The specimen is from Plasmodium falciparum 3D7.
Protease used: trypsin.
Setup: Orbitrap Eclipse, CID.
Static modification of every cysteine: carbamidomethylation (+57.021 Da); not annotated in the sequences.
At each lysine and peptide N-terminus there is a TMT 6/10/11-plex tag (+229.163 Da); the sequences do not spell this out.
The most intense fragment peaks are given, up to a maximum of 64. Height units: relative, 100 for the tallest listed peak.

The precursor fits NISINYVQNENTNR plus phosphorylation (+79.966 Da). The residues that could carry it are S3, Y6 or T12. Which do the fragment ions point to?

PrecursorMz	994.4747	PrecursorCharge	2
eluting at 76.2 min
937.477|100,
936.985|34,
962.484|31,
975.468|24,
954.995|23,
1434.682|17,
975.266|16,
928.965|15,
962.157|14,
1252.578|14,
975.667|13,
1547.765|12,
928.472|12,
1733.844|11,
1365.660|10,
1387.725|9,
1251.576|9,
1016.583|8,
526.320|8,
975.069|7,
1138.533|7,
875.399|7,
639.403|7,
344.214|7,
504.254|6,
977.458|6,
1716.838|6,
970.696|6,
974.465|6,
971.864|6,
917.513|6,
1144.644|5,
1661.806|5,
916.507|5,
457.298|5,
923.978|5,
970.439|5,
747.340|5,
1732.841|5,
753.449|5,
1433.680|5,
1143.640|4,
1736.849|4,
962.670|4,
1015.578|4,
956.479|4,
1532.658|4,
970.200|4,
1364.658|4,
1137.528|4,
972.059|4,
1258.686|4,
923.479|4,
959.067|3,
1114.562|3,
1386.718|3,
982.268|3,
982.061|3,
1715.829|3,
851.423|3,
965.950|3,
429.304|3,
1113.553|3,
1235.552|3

NIS(+79.97)INYVQNENTNR, modified at S3. ion(s): y_9 at 1137.528, y_10 at 1251.576 and y_11 at 1364.658 | fits: S3 | does not fit: Y6. The modification must be on S3, not on T12, to fit y_4 at 504.254, y_7 at 875.399 and y_10 at 1251.576.

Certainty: very high, 99%
Marked peaks: [(344.21, "b_1"), (429.30, "a_2"), (457.30, "b_2"), (504.25, "y_4"), (526.32, "b_3-H3PO4"), (639.40, "b_4-H3PO4"), (747.34, "y_6"), (753.45, "b_5-H3PO4"), (851.42, "b_5"), (875.40, "y_7"), (916.51, "b_6-H3PO4"), (917.51, "b_6-H3PO4 13C"), (974.47, "y_8"), (1015.58, "b_7-H3PO4"), (1113.55, "b_7"), (1114.56, "b_7 13C"), (1137.53, "y_9"), (1143.64, "b_8-H3PO4"), (1144.64, "b_8-H3PO4 13C"), (1251.58, "y_10"), (1252.58, "y_10 13C"), (1364.66, "y_11"), (1386.72, "b_10-H3PO4"), (1433.68, "y_12-H3PO4")]